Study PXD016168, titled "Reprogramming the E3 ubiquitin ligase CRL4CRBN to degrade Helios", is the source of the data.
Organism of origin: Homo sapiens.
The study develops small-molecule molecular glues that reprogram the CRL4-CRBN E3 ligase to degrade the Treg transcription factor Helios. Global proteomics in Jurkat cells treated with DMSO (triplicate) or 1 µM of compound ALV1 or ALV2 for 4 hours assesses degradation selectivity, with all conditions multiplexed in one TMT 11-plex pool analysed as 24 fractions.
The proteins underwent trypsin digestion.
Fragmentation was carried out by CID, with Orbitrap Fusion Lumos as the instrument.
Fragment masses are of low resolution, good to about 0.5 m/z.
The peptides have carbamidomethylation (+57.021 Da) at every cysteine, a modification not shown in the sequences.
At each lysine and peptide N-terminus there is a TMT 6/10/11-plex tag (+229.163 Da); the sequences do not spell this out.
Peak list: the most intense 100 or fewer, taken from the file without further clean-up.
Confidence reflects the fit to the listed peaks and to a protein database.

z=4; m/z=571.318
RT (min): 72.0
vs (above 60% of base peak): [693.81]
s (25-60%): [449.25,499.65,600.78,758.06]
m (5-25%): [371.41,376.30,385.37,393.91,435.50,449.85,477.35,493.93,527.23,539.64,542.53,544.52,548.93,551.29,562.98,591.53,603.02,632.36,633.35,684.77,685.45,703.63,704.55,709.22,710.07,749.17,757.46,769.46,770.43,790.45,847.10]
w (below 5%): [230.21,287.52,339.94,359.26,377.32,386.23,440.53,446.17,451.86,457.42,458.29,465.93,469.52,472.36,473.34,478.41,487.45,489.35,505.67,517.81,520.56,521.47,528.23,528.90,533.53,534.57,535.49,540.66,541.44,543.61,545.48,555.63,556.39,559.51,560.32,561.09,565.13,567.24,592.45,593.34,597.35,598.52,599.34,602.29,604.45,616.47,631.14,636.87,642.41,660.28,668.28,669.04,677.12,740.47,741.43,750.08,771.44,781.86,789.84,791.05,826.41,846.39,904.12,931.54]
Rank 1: ELCHQWLRPEINTK
Posterior probability: 99%
Modifications: only the fixed ones; Monoisotopic mass: 2281.2407 Da; Backbone bonds with an ion: 8 of 13; Protein match: Zinc finger protein with KRAB and SCAN domains 1 (ZKSCAN1, P17029); Position in protein: 79-92
Fragment assignments:
y9++: 693.81
y8++: 600.78
b5++: 449.25
b3: 632.36
b4: 769.46
y10++: 757.46
b4++: 385.37
b12+++: 603.02
y11+++: 551.29
b6++: 542.53
y3 or y8-H2O++: 591.53
b10+++: 527.23
y2: 477.35
b4 isotope: 770.43
y1: 376.30
b3 isotope: 633.35
b2: 472.36
y2 isotope: 478.41
y1 isotope: 377.32
b2 isotope: 473.34